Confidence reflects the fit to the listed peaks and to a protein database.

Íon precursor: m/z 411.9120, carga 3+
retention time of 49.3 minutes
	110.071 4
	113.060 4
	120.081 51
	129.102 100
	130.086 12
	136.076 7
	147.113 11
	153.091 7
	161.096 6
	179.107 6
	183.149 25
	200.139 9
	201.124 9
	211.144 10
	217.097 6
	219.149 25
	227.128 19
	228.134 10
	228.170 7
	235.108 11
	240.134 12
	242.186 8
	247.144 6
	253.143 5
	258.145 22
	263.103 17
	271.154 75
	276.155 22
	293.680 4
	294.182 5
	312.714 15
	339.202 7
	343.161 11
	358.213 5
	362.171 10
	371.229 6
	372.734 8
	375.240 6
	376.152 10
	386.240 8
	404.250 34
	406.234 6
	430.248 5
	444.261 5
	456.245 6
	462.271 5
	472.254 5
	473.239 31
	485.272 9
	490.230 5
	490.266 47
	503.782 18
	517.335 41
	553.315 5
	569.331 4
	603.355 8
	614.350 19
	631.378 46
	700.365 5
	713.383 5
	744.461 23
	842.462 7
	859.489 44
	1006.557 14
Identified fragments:
ion	m/z
y1 +K	147.11
y2 +E	276.16
y3 +K	404.25
y4 +L	517.34
y5 +N	631.38
y6 +I	744.46
y6++	372.73
y7 +D	859.49
y7++	430.25
y8 +F	1006.56
y8++	503.78
y9++ +V	553.32
b2 +KV	228.17
b3 +F	375.24
b4 +D	490.27
b5 +I	603.36
y1-H2O	129.10
y1-NH3	130.09
y2-H2O	258.15
y3-H2O	386.24
y5-NH3	614.35
y7-NH3	842.46
b2-NH3	211.14
b3-NH3	358.21
b4-H2O	472.25
b4-NH3	473.24
b6-NH3	700.37
a4	462.27
precursor-NH3+++	406.23
int(IN-CO)	200.14
int(VF-CO)	219.15
int(IN)	228.13
int(FD-CO)	235.11
int(LK)	242.19
int(VF)	247.14
int(FD)	263.10
int(DIN)	343.16
int(VFD)	362.17
int(LKE)	371.23
int(DINL)	456.25
int(NLKE)	485.27
int(FDIN)	490.23
imm. F	120.08
Peptide candidates: {"KVFDINLKEK": 0.99}
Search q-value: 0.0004; Protein: Myeloid cell nuclear differentiation antigen (MNDA, P41218); Species: Homo sapiens; Order not fixed by the main ion series: none

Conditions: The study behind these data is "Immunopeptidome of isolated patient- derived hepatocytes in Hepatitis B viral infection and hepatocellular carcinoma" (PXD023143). The sample comes from Homo sapiens. Conditions of this sample: extract: HLA-I bound peptides (immunoprecipitation). The samples were not digested with a protease. For these measurements the instrument was Orbitrap Fusion Lumos and fragmentation was done by HCD.